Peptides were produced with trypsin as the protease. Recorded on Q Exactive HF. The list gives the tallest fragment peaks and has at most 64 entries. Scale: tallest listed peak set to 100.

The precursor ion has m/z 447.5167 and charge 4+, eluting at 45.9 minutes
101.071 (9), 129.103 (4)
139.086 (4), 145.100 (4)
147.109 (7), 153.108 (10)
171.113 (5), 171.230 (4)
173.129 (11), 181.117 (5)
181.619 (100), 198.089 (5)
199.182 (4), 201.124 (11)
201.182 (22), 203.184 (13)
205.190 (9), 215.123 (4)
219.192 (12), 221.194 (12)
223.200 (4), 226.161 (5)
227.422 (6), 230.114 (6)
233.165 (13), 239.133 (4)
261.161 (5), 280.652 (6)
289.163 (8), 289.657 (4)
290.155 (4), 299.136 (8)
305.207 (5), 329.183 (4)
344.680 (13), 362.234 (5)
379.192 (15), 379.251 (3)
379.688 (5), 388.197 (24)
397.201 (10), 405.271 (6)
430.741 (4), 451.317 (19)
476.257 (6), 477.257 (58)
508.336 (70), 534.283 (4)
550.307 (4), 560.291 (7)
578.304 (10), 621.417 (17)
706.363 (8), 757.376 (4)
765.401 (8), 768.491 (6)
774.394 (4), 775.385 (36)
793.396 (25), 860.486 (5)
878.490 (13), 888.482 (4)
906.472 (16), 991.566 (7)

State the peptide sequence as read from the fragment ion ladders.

The 4+ precursor ion, m/z 447.5167, has neutral mass 1786.038 Da.

From the C-terminus, the y series, with water plus one proton (19.018) as its origin:
y1 451.317: +432.299 = K(+304.21)
y2 508.336: +57.019 = G
y3 621.417: +113.081 = L/I
y4 768.491: +147.074 = F
From the last y ion to the whole peptide (MH+): 1018.55 = unidentified residues

From a start of one proton (1.007), the b ions read from the N-terminal end:
b1 477.257: +476.250 = D(+57.02) with the terminal +304.21
b2 578.304: +101.047 = T
b3 706.363: +128.059 = Q
b4 793.396: +87.033 = S
b5 906.472: +113.076 = L/I

From b 906.472, y 768.491 and the neutral mass: 113.09 = L/I

Peptide: [+304.2054]-D[+57.0215]TQSIIFLGK[+304.2054] | calculated mass: 1786.045 Da. Telling L from I takes more than these masses.

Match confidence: fairly high
Fragment matches: 451.317 [y1] | 226.161 [y1^2] | 508.336 [y2] | 621.417 [y3] | 768.491 [y4] | 477.257 [b1] | 578.304 [b2] | 706.363 [b3] | 793.396 [b4] | 906.472 [b5] | 560.291 [b2-18] | 775.385 [b4-18] | 550.307 [a2] | 765.401 [a4] | 101.071 [immonium Q]